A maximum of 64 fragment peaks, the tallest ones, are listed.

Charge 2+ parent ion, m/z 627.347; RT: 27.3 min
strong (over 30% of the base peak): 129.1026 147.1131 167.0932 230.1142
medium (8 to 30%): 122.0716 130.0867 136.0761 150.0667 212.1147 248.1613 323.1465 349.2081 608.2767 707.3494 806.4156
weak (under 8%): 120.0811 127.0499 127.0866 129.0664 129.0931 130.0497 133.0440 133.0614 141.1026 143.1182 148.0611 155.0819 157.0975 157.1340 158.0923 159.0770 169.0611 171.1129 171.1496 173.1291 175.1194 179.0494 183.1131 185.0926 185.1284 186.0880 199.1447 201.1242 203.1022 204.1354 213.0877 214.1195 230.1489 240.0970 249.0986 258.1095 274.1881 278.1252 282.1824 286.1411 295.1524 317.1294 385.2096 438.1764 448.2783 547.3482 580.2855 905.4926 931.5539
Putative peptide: [Carbamidomethyl]-HQDGLVVVTTK 70%
Neutral mass: 1252.679 Da
Ions assigned:
- 147.1131: y1
- 248.1613: y2
- 349.2081: y3
- 448.2783: y4
- 547.3482: y5
- 931.5539: y9
- 323.1465: b2
- 438.1764: b3
- 608.2767: b5
- 707.3494: b6
- 806.4156: b7
- 905.4926: b8
- 129.1026: y1-H2O
- 130.0867: y1-NH3
- 230.1489: y2-H2O
- 167.0932: a1
- 295.1524: a2
- 580.2855: a5
- 143.1182: internal GL-CO
- 171.1129: internal GL
- 171.1496: internal VV-CO
- 173.1291: internal VT-CO
- 183.1131: internal VT-H2O
- 185.0926: internal TT-H2O
- 199.1447: internal VV
- 201.1242: internal VT
- 203.1022: internal TT
- 286.1411: internal DGL
- 385.2096: internal DGLV

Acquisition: Source organism: Homo sapiens. Experimental condition: strain: A549; time: 48 h; medium: DMEM + 10% FBS 24 h, then serum-free DMEM 24 h. The digest was prepared with trypsin. Spectra were acquired by HCD fragmentation; the instrument was Q Exactive.